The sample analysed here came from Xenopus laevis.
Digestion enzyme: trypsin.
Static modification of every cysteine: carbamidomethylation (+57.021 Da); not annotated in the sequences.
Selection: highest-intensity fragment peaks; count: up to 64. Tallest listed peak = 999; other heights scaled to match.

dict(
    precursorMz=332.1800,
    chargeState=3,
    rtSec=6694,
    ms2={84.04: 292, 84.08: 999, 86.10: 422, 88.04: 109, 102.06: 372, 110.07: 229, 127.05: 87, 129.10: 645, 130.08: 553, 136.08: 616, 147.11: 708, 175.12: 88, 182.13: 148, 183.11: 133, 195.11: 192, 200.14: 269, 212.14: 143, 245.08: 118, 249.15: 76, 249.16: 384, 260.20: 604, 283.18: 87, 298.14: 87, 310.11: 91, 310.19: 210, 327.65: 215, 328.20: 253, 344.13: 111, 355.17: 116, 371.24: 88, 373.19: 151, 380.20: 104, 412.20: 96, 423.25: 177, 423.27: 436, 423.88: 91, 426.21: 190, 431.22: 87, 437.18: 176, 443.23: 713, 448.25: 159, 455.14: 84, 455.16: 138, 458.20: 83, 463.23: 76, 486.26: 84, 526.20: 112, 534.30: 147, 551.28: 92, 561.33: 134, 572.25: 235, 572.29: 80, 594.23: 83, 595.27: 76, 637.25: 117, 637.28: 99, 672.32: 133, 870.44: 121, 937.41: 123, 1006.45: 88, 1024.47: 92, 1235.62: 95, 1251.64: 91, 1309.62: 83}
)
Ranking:
#1 KAQDEYIK, probability 0.99
Mods: none
Chemical formula: C44H71N11O15
Theoretical neutral mass: 993.5131 Da
Bonds covered: 6 of 7
Protein's organism: Xenopus laevis
Neutral mass: 993.518 Da
Residues the ladder does not order: K1-A2
Ions assigned:
84.04  imm E-H2O
84.08  imm K-NH3
86.10  imm L/I
88.04  imm D
102.06  imm E
129.10  y1-H2O
130.08  y1-NH3
136.08  imm Y
147.11  y1
182.13  b2-H2O
183.11  b2-NH3
200.14  b2
212.14  y3 2+
245.08  internal DE
260.20  y2
310.19  b3-H2O
328.20  b3
423.27  y3
426.21  b4-NH3
443.23  b4
534.30  y4-H2O
572.25  b5